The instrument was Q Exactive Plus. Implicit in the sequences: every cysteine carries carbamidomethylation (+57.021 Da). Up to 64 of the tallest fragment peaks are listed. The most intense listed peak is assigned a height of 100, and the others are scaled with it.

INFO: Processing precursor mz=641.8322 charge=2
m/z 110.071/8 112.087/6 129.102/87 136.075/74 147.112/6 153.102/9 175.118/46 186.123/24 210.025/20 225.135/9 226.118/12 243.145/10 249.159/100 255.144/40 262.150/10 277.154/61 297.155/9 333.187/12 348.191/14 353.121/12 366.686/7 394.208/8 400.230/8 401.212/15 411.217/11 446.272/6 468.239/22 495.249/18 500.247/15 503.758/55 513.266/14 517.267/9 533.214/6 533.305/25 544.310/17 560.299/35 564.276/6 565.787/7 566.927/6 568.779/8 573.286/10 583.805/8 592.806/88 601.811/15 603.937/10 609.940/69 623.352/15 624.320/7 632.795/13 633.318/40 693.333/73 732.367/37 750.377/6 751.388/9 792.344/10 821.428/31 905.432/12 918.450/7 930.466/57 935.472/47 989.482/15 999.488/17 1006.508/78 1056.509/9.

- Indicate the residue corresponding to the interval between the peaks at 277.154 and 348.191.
  A gap of 71.037 fits alanine (A), residue mass 71.037.

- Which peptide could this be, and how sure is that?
  - YLANKCSIASR (prob. 0.99)

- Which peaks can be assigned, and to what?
  y_1 (175.118), y_2 (262.150), y_3 (333.187), y_4 (446.272), y_5 (533.305), y_6 (693.333), y_7 (821.428), y_7++ (411.217), y_8 (935.472), y_8++ (468.239), y_9 (1006.508), y_9++ (503.758), y_10++ (560.299), b_2 (277.154), b_3 (348.191), y_8-NH3 (918.450), y_9-NH3 (989.482), y_9-NH3++ (495.249), a_2 (249.159), prec-NH3++ (633.318), int NK (243.145), imm(R-NH3) (112.087), imm(Y) (136.075)

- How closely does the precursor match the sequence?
  From the calculated m/z, 641.8323, an error of -0.1 ppm follows.

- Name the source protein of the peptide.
  Nucleolar protein 56 (Nop56, Q9D6Z1), residues 371 to 381.